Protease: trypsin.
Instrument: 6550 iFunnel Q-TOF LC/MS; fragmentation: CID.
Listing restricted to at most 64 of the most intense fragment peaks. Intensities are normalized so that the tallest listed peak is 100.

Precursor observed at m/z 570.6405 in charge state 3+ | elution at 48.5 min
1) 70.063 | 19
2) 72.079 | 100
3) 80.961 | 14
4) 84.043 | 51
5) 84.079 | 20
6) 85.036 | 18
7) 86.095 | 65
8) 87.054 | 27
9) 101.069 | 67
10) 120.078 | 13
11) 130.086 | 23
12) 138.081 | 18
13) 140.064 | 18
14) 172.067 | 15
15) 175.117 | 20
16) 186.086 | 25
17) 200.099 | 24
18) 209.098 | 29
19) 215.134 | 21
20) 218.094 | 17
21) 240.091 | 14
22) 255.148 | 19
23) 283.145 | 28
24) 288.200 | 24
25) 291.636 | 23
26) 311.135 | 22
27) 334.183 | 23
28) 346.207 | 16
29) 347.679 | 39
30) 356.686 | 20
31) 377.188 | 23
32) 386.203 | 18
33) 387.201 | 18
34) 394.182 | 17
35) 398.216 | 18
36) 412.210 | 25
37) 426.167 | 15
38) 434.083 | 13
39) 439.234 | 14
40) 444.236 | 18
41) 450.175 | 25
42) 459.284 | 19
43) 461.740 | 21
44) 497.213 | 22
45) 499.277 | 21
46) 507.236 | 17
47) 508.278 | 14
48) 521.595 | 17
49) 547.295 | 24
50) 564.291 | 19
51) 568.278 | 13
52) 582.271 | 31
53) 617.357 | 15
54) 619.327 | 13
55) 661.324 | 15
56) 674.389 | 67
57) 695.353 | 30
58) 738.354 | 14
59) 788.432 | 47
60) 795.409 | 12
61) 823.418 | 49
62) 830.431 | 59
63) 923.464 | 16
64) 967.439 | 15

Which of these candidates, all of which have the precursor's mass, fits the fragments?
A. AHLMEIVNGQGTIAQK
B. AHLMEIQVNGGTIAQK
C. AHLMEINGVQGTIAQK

B
Compare the matched b and y ions: 7 for A, 12 for B and 7 for C.

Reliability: 99%
Peak identities:
imm V: 72.079
y7+: 674.389
imm Q: 101.069
imm L/I: 86.095
b7+: 823.418
y8+: 788.432
b5+: 582.271
b6+: 695.353
imm N: 87.054
b7++: 412.210
b5++: 291.636
y1-NH3+: 130.086
b8++: 461.740
y10-H2O++: 499.277
imm K-NH3: 84.079
y4+: 459.284
y8-NH3++: 386.203
y3+: 346.207
y6+: 617.357
y10++: 508.278